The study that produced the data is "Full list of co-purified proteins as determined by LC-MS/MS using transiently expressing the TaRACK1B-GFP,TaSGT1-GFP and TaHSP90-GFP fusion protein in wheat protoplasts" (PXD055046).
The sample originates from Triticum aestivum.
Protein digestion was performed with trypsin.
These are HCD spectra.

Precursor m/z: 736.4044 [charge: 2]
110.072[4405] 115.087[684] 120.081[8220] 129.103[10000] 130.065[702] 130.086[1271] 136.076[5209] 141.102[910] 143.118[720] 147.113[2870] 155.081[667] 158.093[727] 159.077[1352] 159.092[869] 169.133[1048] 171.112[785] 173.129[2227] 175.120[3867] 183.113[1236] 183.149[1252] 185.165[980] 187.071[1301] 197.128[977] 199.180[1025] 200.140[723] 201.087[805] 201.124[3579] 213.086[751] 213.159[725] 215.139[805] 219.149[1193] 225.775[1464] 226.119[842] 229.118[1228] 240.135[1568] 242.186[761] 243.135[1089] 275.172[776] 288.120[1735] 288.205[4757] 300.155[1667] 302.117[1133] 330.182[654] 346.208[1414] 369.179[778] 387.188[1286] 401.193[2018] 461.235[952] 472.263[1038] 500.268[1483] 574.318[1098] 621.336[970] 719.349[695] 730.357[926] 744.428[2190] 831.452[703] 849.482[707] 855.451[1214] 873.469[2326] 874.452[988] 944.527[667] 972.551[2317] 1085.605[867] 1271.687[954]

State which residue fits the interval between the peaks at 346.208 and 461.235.
The observed gap, 115.027, agrees with the residue mass of aspartate (D), 115.027.

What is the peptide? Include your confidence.
* VTGELVQ[+0.9840]GILDAGAK, 99%

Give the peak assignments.
147.113 y1+
275.172 y3+
346.208 y4+
461.235 y5+
574.318 y6+
744.428 y8+
873.469 y9+
972.551 y10+
1085.605 y11+
1271.687 y13+
201.124 b2+
387.188 b4+
500.268 b5+
129.103 y1-H2O+
130.086 y1-NH3+
200.140 y2-H2O+
855.451 y9-H2O+
183.113 b2-H2O+
240.135 b3-H2O+
369.179 b4-H2O+
173.129 a2+
288.120 int. TGE
300.155 int. GEL

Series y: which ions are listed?
y1, y3, y4, y5, y6, y8, y9, y10, y11 and y13.

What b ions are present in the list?
b2, b4 and b5.

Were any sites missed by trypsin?
There are none.